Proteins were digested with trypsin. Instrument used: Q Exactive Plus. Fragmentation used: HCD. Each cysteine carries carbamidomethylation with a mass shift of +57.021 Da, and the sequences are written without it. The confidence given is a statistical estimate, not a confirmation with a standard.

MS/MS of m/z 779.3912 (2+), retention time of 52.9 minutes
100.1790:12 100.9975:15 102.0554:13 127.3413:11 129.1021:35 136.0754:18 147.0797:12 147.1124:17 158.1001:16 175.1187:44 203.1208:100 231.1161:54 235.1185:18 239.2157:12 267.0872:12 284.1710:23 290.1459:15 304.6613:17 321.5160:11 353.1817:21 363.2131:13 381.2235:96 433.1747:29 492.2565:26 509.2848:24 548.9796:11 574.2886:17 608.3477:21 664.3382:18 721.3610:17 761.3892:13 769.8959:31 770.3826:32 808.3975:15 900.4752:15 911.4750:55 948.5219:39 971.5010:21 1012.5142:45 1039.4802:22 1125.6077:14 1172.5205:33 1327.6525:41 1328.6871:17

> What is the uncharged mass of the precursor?
By the relation M = (m/z − 1.00728) × 2, M is 1556.768 Da.

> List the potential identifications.
MVSDLTGM[Oxidation]VVQPHK - 99%

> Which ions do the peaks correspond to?
a2 (203.1208), y3 (381.2235), y8 (911.4750), b2 (231.1161), y9 (1012.5142), y12 (1327.6525), y9-CH4SO (948.5219), y1-H2O (129.1021), p-H2O^2 (770.3826), b4 (433.1747), y4-NH3 (492.2565), y4 (509.2848), y2 (284.1710), y5 (608.3477), y12^2 (664.3382), internal PH (235.1185), y1 (147.1124), y10 (1125.6077), y3-H2O (363.2131)

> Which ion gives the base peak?
Assignment for m/z 203.1208: a2, i.e. the first 2 residues (MV), charge 1+, minus CO.

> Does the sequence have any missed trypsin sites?
No site was missed.